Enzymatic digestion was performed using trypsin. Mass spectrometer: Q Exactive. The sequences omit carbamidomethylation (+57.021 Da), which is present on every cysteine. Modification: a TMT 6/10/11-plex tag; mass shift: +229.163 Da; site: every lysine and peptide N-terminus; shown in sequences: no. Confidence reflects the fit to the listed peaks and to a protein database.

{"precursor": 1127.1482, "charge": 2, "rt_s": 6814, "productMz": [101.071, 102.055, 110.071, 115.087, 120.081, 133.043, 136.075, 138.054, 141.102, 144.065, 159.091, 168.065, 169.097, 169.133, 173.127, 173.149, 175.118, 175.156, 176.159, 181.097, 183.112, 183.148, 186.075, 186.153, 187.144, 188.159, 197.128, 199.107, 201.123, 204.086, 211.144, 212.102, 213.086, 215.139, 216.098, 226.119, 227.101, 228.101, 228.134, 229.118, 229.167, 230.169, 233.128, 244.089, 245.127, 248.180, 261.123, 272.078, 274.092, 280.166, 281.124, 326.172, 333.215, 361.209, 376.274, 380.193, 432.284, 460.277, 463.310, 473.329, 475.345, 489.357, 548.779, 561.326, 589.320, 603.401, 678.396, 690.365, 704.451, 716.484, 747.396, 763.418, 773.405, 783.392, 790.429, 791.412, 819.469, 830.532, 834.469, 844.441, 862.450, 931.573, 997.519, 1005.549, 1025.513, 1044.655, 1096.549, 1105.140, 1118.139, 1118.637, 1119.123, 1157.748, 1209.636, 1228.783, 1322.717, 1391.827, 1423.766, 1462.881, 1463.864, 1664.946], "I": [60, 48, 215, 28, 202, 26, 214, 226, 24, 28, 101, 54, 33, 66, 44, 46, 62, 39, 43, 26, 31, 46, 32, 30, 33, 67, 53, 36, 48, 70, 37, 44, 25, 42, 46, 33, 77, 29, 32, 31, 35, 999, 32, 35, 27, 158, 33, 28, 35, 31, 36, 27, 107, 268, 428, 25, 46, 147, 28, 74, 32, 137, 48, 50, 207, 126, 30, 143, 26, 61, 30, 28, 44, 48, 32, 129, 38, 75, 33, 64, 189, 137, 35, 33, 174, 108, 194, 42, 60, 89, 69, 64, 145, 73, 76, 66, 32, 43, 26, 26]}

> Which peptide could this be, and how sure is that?
MVETTAYALLTNLNLK
Assignment confidence: 99%

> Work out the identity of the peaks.
| m/z | ion |
|---|---|
| 102.055 | imm(E) |
| 136.075 | imm(Y) |
| 187.144 | LT-CO internal |
| 197.128 | LT-H2O internal |
| 201.123 | VE-CO internal |
| 215.139 | LT internal |
| 216.098 | TN internal |
| 228.134 | NL internal |
| 229.118 | VE internal |
| 230.169 | tag ion |
| 333.215 | a1 |
| 361.209 | b1 |
| 376.274 | y1 |
| 432.284 | a2 |
| 460.277 | b2 |
| 489.357 | y2 |
| 561.326 | a3 |
| 589.320 | b3 |
| 603.401 | y3 |
| 690.365 | b4 |
| 716.484 | y4 |
| 763.418 | a5 |
| 773.405 | b5-H2O |
| 791.412 | b5 |
| 830.532 | y5 |
| 844.441 | b6-H2O |
| 862.450 | b6 |
| 931.573 | y6 |
| 997.519 | a7 |
| 1025.513 | b7 |
| 1044.655 | y7 |
| 1096.549 | b8 |
| 1118.139 | parent-H2O^2 |
| 1118.637 | parent-NH3^2 |
| 1157.748 | y8 |
| 1209.636 | b9 |
| 1228.783 | y9 |
| 1322.717 | b10 |
| 1423.766 | b11 |
| 1462.881 | y11 |